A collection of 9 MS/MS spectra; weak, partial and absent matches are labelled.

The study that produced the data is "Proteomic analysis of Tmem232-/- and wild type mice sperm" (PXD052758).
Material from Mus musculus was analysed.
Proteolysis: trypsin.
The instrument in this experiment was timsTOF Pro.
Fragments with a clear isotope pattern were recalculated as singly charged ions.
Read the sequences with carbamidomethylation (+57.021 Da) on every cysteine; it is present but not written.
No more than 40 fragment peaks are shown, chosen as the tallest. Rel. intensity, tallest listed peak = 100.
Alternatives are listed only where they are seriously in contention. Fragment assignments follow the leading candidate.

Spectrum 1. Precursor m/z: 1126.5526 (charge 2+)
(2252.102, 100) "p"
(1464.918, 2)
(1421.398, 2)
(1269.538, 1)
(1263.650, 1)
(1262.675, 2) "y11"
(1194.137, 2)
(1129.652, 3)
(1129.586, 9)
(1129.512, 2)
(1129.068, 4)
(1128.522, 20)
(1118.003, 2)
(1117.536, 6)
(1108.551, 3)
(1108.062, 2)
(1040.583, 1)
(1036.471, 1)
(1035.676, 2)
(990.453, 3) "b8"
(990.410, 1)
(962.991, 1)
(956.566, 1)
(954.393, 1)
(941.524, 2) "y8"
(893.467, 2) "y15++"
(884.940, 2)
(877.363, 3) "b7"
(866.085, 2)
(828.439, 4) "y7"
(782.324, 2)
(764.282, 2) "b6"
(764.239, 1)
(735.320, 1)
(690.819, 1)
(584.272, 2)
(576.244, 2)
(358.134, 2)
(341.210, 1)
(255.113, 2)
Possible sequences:
1. EAEHHCLLHSPIPVTCPVR: 0.90
Calculated monoisotopic mass: 2251.0990 Da
Bonds covered: 6 of 18

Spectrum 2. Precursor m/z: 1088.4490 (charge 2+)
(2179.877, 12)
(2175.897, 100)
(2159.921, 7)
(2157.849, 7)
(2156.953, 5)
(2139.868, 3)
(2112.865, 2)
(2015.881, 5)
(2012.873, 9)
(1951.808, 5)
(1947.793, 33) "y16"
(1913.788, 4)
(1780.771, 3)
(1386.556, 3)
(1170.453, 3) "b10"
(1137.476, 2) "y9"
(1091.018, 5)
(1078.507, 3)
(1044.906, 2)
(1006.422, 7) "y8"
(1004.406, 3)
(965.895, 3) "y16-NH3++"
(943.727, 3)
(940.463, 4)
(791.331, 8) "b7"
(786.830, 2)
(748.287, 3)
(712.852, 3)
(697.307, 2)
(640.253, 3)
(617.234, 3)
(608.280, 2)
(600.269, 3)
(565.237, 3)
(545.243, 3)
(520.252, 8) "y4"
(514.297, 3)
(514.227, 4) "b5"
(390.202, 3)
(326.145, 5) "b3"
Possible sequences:
1. NNPSTNYTM(ox)MPEEMMNQK: 0.85
Calculated monoisotopic mass: 2174.8741 Da
Bonds covered: 7 of 17

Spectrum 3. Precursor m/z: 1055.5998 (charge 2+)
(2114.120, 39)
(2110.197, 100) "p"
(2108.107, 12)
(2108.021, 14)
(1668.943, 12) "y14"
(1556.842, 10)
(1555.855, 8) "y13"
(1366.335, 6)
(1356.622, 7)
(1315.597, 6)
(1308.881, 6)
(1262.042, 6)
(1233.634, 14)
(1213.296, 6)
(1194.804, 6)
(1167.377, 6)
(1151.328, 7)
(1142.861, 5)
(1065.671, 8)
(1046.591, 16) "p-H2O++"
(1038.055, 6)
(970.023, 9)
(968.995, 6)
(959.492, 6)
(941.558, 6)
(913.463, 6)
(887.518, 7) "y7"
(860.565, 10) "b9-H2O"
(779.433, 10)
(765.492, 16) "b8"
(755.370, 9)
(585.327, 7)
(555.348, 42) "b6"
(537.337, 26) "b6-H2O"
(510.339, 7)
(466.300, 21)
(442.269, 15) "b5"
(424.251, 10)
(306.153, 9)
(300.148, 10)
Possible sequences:
1. LLGASLPLLSEEQLQLVMR: 0.60

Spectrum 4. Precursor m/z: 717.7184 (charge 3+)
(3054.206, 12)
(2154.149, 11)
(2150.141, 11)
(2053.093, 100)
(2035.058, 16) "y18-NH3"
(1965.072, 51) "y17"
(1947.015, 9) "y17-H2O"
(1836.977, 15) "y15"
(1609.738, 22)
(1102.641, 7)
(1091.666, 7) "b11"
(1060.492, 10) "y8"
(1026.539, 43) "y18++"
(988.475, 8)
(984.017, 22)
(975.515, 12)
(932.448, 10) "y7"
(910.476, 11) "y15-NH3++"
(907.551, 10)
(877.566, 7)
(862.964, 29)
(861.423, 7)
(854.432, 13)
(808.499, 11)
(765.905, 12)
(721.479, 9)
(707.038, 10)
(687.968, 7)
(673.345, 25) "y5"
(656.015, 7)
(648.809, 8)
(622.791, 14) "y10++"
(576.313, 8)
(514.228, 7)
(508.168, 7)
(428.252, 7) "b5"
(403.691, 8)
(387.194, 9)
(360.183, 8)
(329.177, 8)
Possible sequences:
1. VSGALIRPLPSQQMFDHVR: 0.90
Calculated monoisotopic mass: 2150.1419 Da
Bonds covered: 8 of 18

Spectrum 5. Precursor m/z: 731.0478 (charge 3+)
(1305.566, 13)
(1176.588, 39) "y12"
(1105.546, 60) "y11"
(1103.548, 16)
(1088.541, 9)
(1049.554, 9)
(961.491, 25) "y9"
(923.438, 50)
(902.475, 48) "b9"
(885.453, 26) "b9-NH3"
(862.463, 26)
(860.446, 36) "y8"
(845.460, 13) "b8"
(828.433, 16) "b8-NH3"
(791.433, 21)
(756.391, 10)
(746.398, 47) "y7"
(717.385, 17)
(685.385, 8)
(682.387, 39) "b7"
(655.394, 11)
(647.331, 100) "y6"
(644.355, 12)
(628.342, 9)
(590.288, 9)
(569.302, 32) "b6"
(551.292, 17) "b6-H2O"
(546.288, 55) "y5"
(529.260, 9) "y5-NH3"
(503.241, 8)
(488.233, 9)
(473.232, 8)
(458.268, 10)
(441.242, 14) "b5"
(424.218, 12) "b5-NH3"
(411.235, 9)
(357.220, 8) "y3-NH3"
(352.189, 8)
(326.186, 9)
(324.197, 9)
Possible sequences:
1. QAGIAQLYGIAGSTNVTGDQVK: 0.99
Calculated monoisotopic mass: 2190.1281 Da
Bonds covered: 12 of 21

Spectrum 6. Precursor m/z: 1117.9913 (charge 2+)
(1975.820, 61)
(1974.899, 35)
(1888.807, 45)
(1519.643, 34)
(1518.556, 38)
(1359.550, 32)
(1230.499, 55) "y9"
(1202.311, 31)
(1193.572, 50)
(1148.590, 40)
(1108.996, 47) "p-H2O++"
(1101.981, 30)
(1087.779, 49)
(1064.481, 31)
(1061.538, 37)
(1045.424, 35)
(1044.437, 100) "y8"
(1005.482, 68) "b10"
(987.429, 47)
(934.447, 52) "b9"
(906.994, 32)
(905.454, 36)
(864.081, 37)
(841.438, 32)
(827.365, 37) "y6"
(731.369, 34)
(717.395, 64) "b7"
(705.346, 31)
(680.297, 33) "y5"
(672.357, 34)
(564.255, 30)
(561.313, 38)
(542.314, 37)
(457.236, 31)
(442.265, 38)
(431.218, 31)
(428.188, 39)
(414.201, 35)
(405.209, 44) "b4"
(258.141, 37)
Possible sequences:
1. IFSGLAQCGAWGCFDEFNR: 0.90
Calculated monoisotopic mass: 2233.9673 Da
Bonds covered: 7 of 18

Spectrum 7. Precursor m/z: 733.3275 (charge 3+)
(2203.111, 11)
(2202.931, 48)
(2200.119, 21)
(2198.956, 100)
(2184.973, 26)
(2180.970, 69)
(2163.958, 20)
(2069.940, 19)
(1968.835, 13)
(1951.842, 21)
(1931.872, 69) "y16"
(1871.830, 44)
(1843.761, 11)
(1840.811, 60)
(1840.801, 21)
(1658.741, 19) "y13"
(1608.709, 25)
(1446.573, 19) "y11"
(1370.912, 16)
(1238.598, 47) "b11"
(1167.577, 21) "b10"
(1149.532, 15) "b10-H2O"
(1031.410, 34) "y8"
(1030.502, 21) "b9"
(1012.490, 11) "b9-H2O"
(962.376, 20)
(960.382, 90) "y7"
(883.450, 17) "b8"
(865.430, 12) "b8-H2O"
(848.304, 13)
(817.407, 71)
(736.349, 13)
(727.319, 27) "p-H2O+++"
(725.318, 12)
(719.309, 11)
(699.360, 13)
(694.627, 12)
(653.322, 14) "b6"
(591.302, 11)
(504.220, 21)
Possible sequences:
1. EHSSVLVMFHAPW(ox)CGHCK: 0.55
2. EHSSVLVMFHAPWCGH(ox)CK: 0.25
3. EHSSVLVMFHAP(ox)WCGHCK: 0.10
Localization is not certain.

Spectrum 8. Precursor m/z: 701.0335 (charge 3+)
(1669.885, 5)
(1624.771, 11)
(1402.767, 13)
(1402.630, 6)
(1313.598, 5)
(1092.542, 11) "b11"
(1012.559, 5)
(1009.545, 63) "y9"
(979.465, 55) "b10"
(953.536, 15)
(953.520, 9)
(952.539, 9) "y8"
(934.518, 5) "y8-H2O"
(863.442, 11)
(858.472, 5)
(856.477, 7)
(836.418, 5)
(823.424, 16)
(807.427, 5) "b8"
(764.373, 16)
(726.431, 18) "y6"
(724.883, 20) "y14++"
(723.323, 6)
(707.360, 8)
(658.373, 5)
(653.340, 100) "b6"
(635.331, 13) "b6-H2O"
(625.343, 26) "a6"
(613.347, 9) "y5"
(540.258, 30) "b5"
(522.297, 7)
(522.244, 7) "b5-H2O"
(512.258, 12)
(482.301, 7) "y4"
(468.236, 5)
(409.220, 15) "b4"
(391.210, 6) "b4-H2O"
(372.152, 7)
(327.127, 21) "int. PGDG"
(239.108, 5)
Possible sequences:
1. HTVAMIPGDGIGPELMVHVK: 0.99
Calculated monoisotopic mass: 2100.0860 Da
Bonds covered: 10 of 19

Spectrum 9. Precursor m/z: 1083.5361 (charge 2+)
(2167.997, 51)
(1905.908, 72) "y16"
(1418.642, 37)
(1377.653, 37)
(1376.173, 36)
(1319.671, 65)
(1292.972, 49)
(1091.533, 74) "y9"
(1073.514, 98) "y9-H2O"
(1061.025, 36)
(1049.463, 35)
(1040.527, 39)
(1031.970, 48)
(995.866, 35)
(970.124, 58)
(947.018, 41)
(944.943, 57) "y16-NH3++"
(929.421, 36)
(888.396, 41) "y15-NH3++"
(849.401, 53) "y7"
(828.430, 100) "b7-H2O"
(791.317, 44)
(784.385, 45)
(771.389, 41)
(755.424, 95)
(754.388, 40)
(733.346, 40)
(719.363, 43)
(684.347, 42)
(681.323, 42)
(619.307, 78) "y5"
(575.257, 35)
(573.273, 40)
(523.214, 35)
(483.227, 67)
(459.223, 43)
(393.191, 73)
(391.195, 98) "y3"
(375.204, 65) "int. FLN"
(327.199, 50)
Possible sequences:
1. LFLNETQTQEITEDIPM(ox)K: 0.90
Calculated monoisotopic mass: 2165.0562 Da
Bonds covered: 5 of 17